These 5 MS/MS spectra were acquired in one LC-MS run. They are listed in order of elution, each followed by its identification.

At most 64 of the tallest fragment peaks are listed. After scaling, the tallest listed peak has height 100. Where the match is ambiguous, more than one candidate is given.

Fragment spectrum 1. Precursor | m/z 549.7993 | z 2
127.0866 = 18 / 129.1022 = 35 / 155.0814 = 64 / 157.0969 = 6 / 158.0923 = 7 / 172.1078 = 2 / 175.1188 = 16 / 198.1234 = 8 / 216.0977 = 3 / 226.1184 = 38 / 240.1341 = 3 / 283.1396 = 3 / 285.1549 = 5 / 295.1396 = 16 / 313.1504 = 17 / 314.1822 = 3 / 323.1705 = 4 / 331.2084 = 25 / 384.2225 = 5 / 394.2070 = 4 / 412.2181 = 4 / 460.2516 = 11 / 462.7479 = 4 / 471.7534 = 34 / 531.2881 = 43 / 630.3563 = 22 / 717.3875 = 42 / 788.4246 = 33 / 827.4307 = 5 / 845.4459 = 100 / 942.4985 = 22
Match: GVPGASVAEGVR
Confidence in the match: 99%
Peak labels:
127.0866 = 18 int. PG-CO / 129.1022 = 35 a(2) / 155.0814 = 64 int. PG / 157.0969 = 6 b(2) / 158.0923 = 7 y(1)-NH3 / 172.1078 = 2 n/a / 175.1188 = 16 y(1) / 198.1234 = 8 n/a / 216.0977 = 3 int. GAS / 226.1184 = 38 int. PGA / 240.1341 = 3 n/a / 283.1396 = 3 n/a / 285.1549 = 5 n/a / 295.1396 = 16 n/a / 313.1504 = 17 int. PGAS / 314.1822 = 3 y(3)-NH3 / 323.1705 = 4 n/a / 331.2084 = 25 y(3) / 384.2225 = 5 n/a / 394.2070 = 4 n/a / 412.2181 = 4 int. PGASV / 460.2516 = 11 y(4) / 462.7479 = 4 y(10)-H2O++ / 471.7534 = 34 y(10)++ / 531.2881 = 43 y(5) / 630.3563 = 22 y(6) / 717.3875 = 42 y(7) / 788.4246 = 33 y(8) / 827.4307 = 5 y(9)-H2O / 845.4459 = 100 y(9) / 942.4985 = 22 y(10)

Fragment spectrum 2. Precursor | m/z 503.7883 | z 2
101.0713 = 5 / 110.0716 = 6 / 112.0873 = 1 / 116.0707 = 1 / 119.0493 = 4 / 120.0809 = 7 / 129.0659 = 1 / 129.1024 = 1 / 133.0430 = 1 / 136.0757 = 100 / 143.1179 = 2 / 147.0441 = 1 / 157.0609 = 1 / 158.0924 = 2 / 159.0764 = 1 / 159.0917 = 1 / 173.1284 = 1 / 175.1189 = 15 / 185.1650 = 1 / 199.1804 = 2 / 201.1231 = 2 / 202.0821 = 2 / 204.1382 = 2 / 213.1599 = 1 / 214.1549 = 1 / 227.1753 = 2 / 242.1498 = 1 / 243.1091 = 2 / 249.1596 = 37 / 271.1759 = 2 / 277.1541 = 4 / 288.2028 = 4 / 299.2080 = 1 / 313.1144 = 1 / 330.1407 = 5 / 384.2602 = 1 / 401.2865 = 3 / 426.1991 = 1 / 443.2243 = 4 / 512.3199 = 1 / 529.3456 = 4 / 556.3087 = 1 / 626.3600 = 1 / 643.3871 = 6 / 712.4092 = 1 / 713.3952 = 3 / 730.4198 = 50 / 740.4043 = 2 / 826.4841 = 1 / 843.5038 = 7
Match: YLSNQLLR
Confidence in the match: 99%
Peak labels:
101.0713 = 5 imm. Q / 110.0716 = 6 n/a / 112.0873 = 1 imm. R-NH3 / 116.0707 = 1 n/a / 119.0493 = 4 n/a / 120.0809 = 7 n/a / 129.0659 = 1 n/a / 129.1024 = 1 n/a / 133.0430 = 1 n/a / 136.0757 = 100 imm. Y / 143.1179 = 2 n/a / 147.0441 = 1 n/a / 157.0609 = 1 n/a / 158.0924 = 2 y(1)-NH3 / 159.0764 = 1 n/a / 159.0917 = 1 n/a / 173.1284 = 1 int. LS-CO / 175.1189 = 15 y(1) / 185.1650 = 1 n/a / 199.1804 = 2 int. LL-CO / 201.1231 = 2 int. LS / 202.0821 = 2 int. SN / 204.1382 = 2 n/a / 213.1599 = 1 n/a / 214.1549 = 1 int. QL-CO / 227.1753 = 2 int. LL / 242.1498 = 1 int. QL / 243.1091 = 2 int. NQ / 249.1596 = 37 a(2) / 271.1759 = 2 y(2)-NH3 / 277.1541 = 4 b(2) / 288.2028 = 4 y(2) / 299.2080 = 1 n/a / 313.1144 = 1 n/a / 330.1407 = 5 int. SNQ / 384.2602 = 1 y(3)-NH3 / 401.2865 = 3 y(3) / 426.1991 = 1 n/a / 443.2243 = 4 int. LSNQ / 512.3199 = 1 y(4)-NH3 / 529.3456 = 4 y(4) / 556.3087 = 1 n/a / 626.3600 = 1 y(5)-NH3 / 643.3871 = 6 y(5) / 712.4092 = 1 y(6)-H2O / 713.3952 = 3 y(6)-NH3 / 730.4198 = 50 y(6) / 740.4043 = 2 n/a / 826.4841 = 1 y(7)-NH3 / 843.5038 = 7 y(7)

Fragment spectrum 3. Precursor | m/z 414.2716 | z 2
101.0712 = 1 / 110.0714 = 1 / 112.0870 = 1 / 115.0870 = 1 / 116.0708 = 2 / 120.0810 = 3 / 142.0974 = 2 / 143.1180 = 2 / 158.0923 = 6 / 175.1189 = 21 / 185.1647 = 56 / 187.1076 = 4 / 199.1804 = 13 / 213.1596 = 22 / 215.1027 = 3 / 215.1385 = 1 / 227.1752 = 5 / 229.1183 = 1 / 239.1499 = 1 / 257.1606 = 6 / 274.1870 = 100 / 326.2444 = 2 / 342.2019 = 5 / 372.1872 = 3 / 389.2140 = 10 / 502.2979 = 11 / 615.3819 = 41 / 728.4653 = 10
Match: VLLIDVR
Confidence in the match: 98%
Peak labels:
101.0712 = 1 n/a / 110.0714 = 1 n/a / 112.0870 = 1 imm. R-NH3 / 115.0870 = 1 n/a / 116.0708 = 2 n/a / 120.0810 = 3 n/a / 142.0974 = 2 n/a / 143.1180 = 2 n/a / 158.0923 = 6 y(1)-NH3 / 175.1189 = 21 y(1) / 185.1647 = 56 a(2) / 187.1076 = 4 int. DV-CO / 199.1804 = 13 int. LL-CO / 213.1596 = 22 b(2) / 215.1027 = 3 int. DV / 215.1385 = 1 n/a / 227.1752 = 5 int. LL / 229.1183 = 1 int. ID / 239.1499 = 1 n/a / 257.1606 = 6 y(2)-NH3 / 274.1870 = 100 y(2) / 326.2444 = 2 b(3) / 342.2019 = 5 int. LID / 372.1872 = 3 y(3)-NH3 / 389.2140 = 10 y(3) / 502.2979 = 11 y(4) / 615.3819 = 41 y(5) / 728.4653 = 10 y(6)

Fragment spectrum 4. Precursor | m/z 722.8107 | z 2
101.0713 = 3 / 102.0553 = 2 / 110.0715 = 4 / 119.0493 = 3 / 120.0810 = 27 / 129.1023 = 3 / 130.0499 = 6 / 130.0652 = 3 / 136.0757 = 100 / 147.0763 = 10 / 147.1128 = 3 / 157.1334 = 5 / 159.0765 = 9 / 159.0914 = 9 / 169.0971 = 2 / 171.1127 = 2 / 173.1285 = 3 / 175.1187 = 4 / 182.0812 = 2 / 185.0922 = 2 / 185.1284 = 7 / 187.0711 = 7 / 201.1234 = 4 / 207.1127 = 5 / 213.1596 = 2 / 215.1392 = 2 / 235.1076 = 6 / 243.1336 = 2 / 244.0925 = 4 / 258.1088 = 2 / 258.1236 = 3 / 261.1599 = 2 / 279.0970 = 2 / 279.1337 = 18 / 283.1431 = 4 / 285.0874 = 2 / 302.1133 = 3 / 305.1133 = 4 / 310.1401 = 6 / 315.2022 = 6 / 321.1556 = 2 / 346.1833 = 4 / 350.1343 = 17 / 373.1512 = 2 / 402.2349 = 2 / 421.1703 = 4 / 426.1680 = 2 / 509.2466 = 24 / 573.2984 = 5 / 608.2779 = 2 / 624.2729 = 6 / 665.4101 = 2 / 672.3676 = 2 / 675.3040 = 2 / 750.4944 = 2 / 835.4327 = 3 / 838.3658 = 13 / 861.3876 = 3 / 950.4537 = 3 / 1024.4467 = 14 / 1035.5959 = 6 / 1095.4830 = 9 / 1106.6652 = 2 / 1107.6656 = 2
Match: DAYAWDVDGNRY
Confidence in the match: 99%
Peak labels:
101.0713 = 3 n/a / 102.0553 = 2 n/a / 110.0715 = 4 n/a / 119.0493 = 3 n/a / 120.0810 = 27 n/a / 129.1023 = 3 n/a / 130.0499 = 6 n/a / 130.0652 = 3 n/a / 136.0757 = 100 imm. Y / 147.0763 = 10 n/a / 147.1128 = 3 n/a / 157.1334 = 5 n/a / 159.0765 = 9 a(2) / 159.0914 = 9 imm. W / 169.0971 = 2 n/a / 171.1127 = 2 n/a / 173.1285 = 3 n/a / 175.1187 = 4 n/a / 182.0812 = 2 y(1) / 185.0922 = 2 n/a / 185.1284 = 7 n/a / 187.0711 = 7 b(2) / 201.1234 = 4 n/a / 207.1127 = 5 int. AY-CO / 213.1596 = 2 n/a / 215.1392 = 2 n/a / 235.1076 = 6 int. AY / 243.1336 = 2 n/a / 244.0925 = 4 n/a / 258.1088 = 2 n/a / 258.1236 = 3 int. AW / 261.1599 = 2 n/a / 279.0970 = 2 n/a / 279.1337 = 18 n/a / 283.1431 = 4 n/a / 285.0874 = 2 n/a / 302.1133 = 3 int. WD / 305.1133 = 4 n/a / 310.1401 = 6 n/a / 315.2022 = 6 n/a / 321.1556 = 2 y(2)-NH3 / 346.1833 = 4 n/a / 350.1343 = 17 b(3) / 373.1512 = 2 int. AWD / 402.2349 = 2 n/a / 421.1703 = 4 b(4) / 426.1680 = 2 n/a / 509.2466 = 24 y(4) / 573.2984 = 5 n/a / 608.2779 = 2 n/a / 624.2729 = 6 y(5) / 665.4101 = 2 n/a / 672.3676 = 2 n/a / 675.3040 = 2 n/a / 750.4944 = 2 n/a / 835.4327 = 3 n/a / 838.3658 = 13 y(7) / 861.3876 = 3 n/a / 950.4537 = 3 n/a / 1024.4467 = 14 y(8) / 1035.5959 = 6 n/a / 1095.4830 = 9 y(9) / 1106.6652 = 2 n/a / 1107.6656 = 2 n/a

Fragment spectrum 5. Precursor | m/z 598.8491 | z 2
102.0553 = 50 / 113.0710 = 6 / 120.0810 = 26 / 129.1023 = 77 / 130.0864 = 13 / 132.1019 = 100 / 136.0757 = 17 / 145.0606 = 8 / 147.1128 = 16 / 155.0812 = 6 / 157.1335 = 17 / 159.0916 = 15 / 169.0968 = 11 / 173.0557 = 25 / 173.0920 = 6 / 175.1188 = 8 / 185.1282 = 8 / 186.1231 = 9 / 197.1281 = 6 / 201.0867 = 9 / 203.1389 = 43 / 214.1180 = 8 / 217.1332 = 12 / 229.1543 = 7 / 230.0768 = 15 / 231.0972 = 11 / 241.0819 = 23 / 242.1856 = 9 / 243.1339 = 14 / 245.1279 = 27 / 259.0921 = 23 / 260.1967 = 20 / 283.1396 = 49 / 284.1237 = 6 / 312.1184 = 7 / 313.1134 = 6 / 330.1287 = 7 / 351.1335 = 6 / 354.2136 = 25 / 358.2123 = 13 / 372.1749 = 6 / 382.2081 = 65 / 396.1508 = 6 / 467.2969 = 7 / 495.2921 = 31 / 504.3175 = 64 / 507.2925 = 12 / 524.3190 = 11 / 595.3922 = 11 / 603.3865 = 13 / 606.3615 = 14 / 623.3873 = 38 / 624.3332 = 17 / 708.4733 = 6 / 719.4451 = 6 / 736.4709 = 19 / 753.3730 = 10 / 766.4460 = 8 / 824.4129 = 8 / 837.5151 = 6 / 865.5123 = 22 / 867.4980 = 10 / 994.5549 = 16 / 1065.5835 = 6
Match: KLPANVIEEAL
Confidence in the match: 99%
Peak labels:
102.0553 = 50 imm. E / 113.0710 = 6 n/a / 120.0810 = 26 n/a / 129.1023 = 77 n/a / 130.0864 = 13 n/a / 132.1019 = 100 y(1) / 136.0757 = 17 n/a / 145.0606 = 8 n/a / 147.1128 = 16 n/a / 155.0812 = 6 n/a / 157.1335 = 17 n/a / 159.0916 = 15 n/a / 169.0968 = 11 n/a / 173.0557 = 25 n/a / 173.0920 = 6 n/a / 175.1188 = 8 n/a / 185.1282 = 8 y(2)-H2O / 186.1231 = 9 n/a / 197.1281 = 6 n/a / 201.0867 = 9 n/a / 203.1389 = 43 y(2) / 214.1180 = 8 n/a / 217.1332 = 12 n/a / 229.1543 = 7 n/a / 230.0768 = 15 n/a / 231.0972 = 11 n/a / 241.0819 = 23 n/a / 242.1856 = 9 b(2) / 243.1339 = 14 n/a / 245.1279 = 27 n/a / 259.0921 = 23 n/a / 260.1967 = 20 n/a / 283.1396 = 49 int. PAN / 284.1237 = 6 n/a / 312.1184 = 7 int. EEA-H2O / 313.1134 = 6 n/a / 330.1287 = 7 int. EEA / 351.1335 = 6 n/a / 354.2136 = 25 n/a / 358.2123 = 13 n/a / 372.1749 = 6 int. IEE / 382.2081 = 65 int. PANV / 396.1508 = 6 n/a / 467.2969 = 7 n/a / 495.2921 = 31 int. PANVI / 504.3175 = 64 n/a / 507.2925 = 12 b(5)-NH3 / 524.3190 = 11 b(5) / 595.3922 = 11 a(6) / 603.3865 = 13 n/a / 606.3615 = 14 b(6)-NH3 / 623.3873 = 38 b(6) / 624.3332 = 17 int. PANVIE / 708.4733 = 6 a(7) / 719.4451 = 6 b(7)-NH3 / 736.4709 = 19 b(7) / 753.3730 = 10 n/a / 766.4460 = 8 n/a / 824.4129 = 8 n/a / 837.5151 = 6 a(8) / 865.5123 = 22 b(8) / 867.4980 = 10 n/a / 994.5549 = 16 b(9) / 1065.5835 = 6 b(10)

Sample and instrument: The sample was sourced from Synechococcus elongatus PCC 7942 = FACHB-805. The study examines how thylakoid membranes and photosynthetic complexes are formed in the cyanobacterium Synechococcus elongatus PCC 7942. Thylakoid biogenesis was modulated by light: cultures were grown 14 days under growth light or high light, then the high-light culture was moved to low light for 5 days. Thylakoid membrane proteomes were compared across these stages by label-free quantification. The sample: strain: PCC 7942; material: isolated thylakoid membranes; genotype: wild type; medium: BG11; treatment: growth light (40 µmol photons m-2 s-1); time: 14 days. Enzyme used for proteolysis: trypsin. MS used: Q Exactive.